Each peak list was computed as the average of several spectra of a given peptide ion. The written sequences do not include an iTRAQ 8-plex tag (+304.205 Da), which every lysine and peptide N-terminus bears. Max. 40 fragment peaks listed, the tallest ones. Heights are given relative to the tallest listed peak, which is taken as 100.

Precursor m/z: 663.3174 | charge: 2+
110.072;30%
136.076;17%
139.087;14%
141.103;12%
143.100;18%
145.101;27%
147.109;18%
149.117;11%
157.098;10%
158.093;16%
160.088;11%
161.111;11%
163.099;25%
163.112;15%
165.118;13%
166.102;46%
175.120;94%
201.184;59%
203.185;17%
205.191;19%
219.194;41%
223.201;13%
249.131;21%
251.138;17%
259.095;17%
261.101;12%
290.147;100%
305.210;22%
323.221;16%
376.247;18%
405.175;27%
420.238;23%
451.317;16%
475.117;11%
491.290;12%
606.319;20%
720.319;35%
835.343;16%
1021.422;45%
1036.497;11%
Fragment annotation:
175.120  y1 +R
290.147  y2 +D
405.175  y3 +D
720.319  y6 +SLD
835.343  y7 +D
491.290  b1 +W
606.319  b2 +D
1036.497  b6
158.093  y1-NH3
305.210  cleaved tag
Peptide candidates:
1. WDSLDDDR	99%
Molecular formula: C49[13C]7H84N15[15N]O21
Share of listed intensity explained: 36%
Backbone bonds with an ion: 5 of 7
Order not shown by the fragments: S3-D5

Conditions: Organism(s): Escherichia coli. Fragmentation used: HCD.